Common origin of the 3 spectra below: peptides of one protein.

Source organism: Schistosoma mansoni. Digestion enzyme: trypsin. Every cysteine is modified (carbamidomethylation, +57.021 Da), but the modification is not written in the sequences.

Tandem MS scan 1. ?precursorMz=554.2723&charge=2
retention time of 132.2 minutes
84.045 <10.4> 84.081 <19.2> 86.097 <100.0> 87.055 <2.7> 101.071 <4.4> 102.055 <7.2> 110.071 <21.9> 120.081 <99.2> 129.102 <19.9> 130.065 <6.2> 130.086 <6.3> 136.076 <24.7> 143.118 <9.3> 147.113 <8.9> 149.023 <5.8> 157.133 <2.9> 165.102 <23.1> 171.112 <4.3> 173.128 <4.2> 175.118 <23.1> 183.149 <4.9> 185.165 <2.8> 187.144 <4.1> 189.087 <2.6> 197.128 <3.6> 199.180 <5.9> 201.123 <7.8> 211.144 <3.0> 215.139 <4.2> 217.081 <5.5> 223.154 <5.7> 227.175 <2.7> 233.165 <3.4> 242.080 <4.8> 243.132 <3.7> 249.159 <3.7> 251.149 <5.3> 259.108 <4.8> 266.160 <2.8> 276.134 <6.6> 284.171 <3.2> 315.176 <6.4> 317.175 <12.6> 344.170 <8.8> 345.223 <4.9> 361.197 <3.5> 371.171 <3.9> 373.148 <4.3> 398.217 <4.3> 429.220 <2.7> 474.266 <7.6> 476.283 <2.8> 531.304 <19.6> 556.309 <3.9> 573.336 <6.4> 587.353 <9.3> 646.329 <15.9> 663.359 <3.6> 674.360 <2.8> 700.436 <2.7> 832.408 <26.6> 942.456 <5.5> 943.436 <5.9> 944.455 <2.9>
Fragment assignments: 84.045 Imm-Q-NH3, 101.071 Imm-Q, 120.081 Imm-F, 175.118 y1, 259.108 b2-NH3, 276.134 b2, 344.170 y2-NH3, 361.197 y2, 373.148 int(WDA), 531.304 y4, 646.329 y5, 832.408 y6, 942.456 y7-H2O, 943.436 y7-NH3
Match: FQWDAVWR
Confidence: 99%
Probably mixed in: KGGAIEFGTTLIELGR (3+, m/z 554.64): 345.223 y3, 474.266 y4, 556.309 b6, 587.353 y5, 700.436 y6

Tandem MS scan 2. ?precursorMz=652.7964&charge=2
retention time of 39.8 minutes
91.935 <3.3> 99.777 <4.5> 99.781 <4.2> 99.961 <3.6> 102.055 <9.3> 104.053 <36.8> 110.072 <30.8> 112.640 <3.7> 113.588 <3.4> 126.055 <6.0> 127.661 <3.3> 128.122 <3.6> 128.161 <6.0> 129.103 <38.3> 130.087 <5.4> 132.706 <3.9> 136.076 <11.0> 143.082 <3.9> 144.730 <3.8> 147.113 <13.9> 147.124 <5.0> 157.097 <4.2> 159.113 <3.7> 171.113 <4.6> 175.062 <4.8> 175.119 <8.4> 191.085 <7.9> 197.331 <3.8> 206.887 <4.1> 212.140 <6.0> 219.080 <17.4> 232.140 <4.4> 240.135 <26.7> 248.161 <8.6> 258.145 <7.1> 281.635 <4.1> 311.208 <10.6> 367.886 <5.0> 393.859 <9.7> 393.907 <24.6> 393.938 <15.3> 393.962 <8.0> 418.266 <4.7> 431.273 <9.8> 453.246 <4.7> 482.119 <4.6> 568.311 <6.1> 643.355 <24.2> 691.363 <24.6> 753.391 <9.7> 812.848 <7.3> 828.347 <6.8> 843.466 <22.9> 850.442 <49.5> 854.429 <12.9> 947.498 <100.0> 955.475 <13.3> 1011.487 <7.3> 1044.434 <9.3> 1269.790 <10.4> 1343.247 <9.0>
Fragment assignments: 104.053 Imm-M, 129.103 y1-H2O, 130.087 y1-NH3, 136.076 Imm-Y, 147.113 y1, 191.085 a2, 219.080 b2, 248.161 y2, 418.266 y4, 691.363 y7, 854.429 y8, 955.475 y9
Match: MSMTYGTDGITK
Confidence: 99%

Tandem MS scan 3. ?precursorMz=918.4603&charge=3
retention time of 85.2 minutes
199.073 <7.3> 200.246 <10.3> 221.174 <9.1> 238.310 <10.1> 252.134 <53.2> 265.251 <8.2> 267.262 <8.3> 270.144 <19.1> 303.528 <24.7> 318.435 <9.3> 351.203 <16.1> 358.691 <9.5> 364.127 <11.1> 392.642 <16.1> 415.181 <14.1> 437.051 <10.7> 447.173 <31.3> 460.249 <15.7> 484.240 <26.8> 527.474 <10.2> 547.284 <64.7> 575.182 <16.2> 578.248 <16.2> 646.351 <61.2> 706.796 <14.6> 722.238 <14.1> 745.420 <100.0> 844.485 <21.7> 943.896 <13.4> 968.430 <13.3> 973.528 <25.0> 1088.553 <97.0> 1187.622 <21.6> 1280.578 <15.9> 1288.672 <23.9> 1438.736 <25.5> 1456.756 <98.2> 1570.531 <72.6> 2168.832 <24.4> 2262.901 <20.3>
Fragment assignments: 252.134 int(PAT-H2O), 270.144 int(PAT), 415.181 b4, 460.249 y4, 484.240 int(PATVD), 547.284 y5, 578.248 b5, 646.351 y6, 745.420 y7, 844.485 y8, 968.430 b8, 973.528 y9, 1088.553 y10, 1187.622 y11, 1280.578 b11-NH3, 1288.672 y12, 1438.736 y14-H2O, 1456.756 y14
Match: PTDTYYNLESIPATVDEVVVSGLDR
Confidence: 99%

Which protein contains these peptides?
Putative sorting and assembly machinery (Sam50) protein (A0A3Q0KSI1).

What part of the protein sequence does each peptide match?
PTDTYYNLESIPATVDEVVVSGLDR (2-26), MSMTYGTDGITK (100-111), FQWDAVWR (196-203).

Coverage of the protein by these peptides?
That is 45 of 507 residues, so 9%.